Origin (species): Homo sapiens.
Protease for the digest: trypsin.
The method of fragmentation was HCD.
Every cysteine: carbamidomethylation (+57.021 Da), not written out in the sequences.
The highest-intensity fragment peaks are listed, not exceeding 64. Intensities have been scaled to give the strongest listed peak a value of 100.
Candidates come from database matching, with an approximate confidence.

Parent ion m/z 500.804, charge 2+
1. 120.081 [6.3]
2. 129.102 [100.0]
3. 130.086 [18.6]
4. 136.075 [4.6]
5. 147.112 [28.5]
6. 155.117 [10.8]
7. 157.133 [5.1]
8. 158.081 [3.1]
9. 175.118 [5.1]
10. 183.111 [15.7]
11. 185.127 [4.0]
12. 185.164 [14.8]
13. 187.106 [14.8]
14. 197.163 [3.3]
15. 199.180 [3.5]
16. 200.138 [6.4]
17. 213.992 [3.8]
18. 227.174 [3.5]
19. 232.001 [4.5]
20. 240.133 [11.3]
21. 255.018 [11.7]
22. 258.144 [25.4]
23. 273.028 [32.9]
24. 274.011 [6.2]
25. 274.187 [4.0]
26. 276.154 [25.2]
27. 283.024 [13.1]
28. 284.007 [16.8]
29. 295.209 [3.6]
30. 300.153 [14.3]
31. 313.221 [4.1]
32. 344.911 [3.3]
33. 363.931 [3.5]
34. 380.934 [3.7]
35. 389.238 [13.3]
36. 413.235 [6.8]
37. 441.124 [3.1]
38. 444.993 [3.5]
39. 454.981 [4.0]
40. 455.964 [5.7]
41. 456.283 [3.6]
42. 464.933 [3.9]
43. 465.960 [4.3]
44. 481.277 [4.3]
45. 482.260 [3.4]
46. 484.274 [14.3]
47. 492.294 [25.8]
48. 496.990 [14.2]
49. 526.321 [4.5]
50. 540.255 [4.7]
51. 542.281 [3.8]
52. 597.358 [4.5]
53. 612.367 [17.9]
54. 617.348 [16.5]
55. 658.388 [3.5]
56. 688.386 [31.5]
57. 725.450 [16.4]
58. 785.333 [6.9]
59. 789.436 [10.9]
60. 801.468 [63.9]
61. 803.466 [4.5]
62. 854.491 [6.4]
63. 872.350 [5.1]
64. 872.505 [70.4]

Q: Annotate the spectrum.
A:
y1 147.112
y2 276.154
y3 389.238
y5 617.348
y6 688.386
y7 801.468
y8 872.505
b2 200.138
b3 313.221
b6 612.367
b7 725.450
b8 854.491
y1-H2O 129.102
y1-NH3 130.086
y2-H2O 258.144
b2-NH3 183.111
b3-H2O 295.209
b5-H2O 481.277
b5-NH3 482.260
precursor-NH3++ 492.294
int. AL-CO 157.133
int. AL 185.127
int. LI-CO 199.180
int. LI 227.174
int. LAD 300.153
int. LADL 413.235

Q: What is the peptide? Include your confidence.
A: KALADLIEK, probability 0.99

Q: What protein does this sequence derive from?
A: CCR4-NOT transcription complex subunit 4 (CNOT4, O95628), residues 413 to 421.